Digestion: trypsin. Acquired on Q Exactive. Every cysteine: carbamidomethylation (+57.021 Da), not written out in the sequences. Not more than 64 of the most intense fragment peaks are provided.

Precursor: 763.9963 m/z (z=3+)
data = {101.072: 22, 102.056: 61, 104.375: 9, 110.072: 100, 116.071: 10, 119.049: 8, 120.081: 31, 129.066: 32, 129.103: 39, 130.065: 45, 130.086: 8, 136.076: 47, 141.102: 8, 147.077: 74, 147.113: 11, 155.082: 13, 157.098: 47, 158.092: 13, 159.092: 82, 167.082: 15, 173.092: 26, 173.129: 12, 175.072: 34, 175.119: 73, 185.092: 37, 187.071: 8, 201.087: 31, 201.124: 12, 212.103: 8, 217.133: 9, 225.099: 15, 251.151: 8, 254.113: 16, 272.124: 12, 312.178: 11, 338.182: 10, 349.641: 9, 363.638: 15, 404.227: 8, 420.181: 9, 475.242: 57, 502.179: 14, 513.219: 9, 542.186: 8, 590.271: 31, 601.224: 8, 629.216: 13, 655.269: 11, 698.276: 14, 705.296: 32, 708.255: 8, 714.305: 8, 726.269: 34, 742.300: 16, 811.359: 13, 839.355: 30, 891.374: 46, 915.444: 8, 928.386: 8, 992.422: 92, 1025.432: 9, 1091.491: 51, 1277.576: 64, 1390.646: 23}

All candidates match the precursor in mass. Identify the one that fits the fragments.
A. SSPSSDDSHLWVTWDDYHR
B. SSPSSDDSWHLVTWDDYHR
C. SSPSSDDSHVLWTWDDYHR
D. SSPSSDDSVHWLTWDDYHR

SSPSSDDSHLWVTWDDYHR, listed as A. Ion types: b and y; matched: 12 for A, 10 for B, 10 for C and 9 for D.

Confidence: 0.99
Peak labels:
imm(H) 110.072
imm(Y) 136.076
a2+ 147.077
internal-SP-CO 157.098
y1-NH3+ 158.092
imm(W) 159.092
internal-SP-H2O 167.082
internal-VT-CO 173.129
b2+ 175.072
y1+ 175.119
internal-SP 185.092
internal-VT 201.124
internal-SH 225.099
internal-HL 251.151
b3-H2O+ 254.113
b3+ 272.124
y2+ 312.178
internal-SHL 338.182
y3+ 475.242
internal-PSSDD 502.179
y4+ 590.271
y5+ 705.296
y6+ 891.374
y7+ 992.422
y8+ 1091.491
y9+ 1277.576
y10+ 1390.646